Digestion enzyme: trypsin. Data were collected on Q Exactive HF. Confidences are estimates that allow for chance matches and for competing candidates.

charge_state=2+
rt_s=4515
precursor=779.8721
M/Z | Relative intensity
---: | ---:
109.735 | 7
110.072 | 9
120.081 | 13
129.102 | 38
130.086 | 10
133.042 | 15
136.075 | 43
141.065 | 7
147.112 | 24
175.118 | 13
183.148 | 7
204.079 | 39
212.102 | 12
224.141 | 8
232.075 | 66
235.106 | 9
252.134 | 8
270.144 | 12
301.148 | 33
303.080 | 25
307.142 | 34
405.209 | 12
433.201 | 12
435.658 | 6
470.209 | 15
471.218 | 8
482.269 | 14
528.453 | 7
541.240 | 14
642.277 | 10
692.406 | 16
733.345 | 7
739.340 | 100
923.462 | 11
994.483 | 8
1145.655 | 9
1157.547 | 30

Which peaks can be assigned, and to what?
y1 147.112
y2 307.142
y3 470.209
y4 541.240
y6 739.340
y8 923.462
y10 1157.547
b2 232.075
y1-H2O 129.102
y1-NH3 130.086
a1 133.042
a2 204.079
internal YA 235.106
internal PTA-H2O 252.134
internal PTA 270.144
internal AAVY 405.209
imm(Y) 136.075

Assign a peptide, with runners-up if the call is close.
- C[+57.0215]AAVYAALPTAYC[+57.0215]K (prob. 99%)